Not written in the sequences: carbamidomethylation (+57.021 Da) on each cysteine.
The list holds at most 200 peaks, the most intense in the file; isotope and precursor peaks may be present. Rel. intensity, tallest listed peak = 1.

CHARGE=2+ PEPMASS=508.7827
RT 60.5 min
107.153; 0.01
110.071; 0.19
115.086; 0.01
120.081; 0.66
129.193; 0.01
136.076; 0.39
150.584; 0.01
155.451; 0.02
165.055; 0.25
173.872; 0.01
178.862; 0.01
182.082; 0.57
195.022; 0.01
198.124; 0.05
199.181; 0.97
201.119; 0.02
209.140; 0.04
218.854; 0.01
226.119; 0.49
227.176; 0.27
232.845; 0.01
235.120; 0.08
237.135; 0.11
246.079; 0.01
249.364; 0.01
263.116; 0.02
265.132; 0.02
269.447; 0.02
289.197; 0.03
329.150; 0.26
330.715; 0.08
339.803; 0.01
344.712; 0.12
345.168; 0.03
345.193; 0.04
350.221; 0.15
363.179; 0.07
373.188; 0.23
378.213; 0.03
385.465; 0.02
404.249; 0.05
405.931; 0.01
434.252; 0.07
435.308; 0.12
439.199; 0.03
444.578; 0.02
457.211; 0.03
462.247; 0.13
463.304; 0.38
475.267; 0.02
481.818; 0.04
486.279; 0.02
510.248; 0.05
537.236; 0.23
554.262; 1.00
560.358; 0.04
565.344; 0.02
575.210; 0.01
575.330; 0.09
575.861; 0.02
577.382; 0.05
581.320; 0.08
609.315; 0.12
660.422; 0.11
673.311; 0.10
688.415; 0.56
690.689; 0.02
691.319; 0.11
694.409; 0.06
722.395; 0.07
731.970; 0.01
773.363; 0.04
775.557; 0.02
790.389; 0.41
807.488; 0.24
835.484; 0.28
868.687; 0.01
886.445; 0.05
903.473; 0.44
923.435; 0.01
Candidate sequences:
* IIVHPQFY - very high
Formula: C51H73N11O11 | Error: +1.7 ppm | Intensity explained: 84% | Backbone bonds with an ion: 7 of 7 | Neutral mass: 1015.551 Da
Explained peaks:
554.262	y4
199.181	a2
120.081	F immonium
182.082	y1
688.415	b6
226.119	int(PQ)
903.473	y7
790.389	y6
136.076	Y immonium
463.304	b4
835.484	b7
227.176	b2
329.150	y2
807.488	a7
537.236	y4-NH3
373.188	int(PQF)
110.071	H immonium
350.221	int(IVH)
462.247	int(VHPQ)
435.308	a4
344.712	b6²⁺
237.135	int(VH)
660.422	a6
691.319	y5
235.120	int(HP)
363.179	int(HPQ)
886.445	y7-NH3
198.124	int(PQ-CO)
510.248	int(HPQF)
209.140	int(VH-CO)
773.363	y6-NH3
560.358	b5
457.211	y3
439.199	y3-H2O

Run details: In terms of species, the sample is from Homo sapiens. Tandem mass spectra were obtained by HCD.